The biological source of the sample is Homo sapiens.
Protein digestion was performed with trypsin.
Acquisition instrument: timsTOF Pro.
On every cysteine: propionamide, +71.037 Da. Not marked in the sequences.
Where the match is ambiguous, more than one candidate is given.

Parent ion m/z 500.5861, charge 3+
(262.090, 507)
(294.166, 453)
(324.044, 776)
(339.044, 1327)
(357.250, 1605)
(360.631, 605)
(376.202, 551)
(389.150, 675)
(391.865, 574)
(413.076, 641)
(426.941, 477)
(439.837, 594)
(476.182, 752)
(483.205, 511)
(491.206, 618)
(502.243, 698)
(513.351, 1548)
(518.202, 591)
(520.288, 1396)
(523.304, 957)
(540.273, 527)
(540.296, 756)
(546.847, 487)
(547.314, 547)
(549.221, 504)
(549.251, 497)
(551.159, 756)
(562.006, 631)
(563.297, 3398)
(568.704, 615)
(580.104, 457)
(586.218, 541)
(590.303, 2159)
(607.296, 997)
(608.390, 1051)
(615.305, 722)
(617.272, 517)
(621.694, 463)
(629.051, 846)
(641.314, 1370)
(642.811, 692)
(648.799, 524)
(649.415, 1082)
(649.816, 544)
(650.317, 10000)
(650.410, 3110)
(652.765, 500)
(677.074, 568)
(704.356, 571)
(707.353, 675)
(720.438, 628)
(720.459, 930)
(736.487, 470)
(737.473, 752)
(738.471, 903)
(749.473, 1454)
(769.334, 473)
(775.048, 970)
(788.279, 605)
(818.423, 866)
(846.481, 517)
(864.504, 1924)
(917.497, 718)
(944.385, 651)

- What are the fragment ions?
  357.250 [y3+ +PLK], 513.351 [y4+ +R], 650.410 [y5+ +H], 749.473 [y6+ +V], 864.504 [y7+ +D], 563.297 [y9++ +SC], 650.317 [y10++ +C], 641.314 [y10-H2O++], 389.150 [int(CDV)], 476.182 [int(SCDV)], 551.159 [int(CSCD)]

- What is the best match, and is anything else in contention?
  SLCSCDVHRPLK
How sure: 99%
Also possible: -

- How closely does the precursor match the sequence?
  Referenced to the computed m/z of 500.5868, the error is -1.3 ppm.

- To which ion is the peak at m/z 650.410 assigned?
  Ion: y5+. m/z: 650.410. Corresponds to the last 5 residues (HRPLK), charge 1+.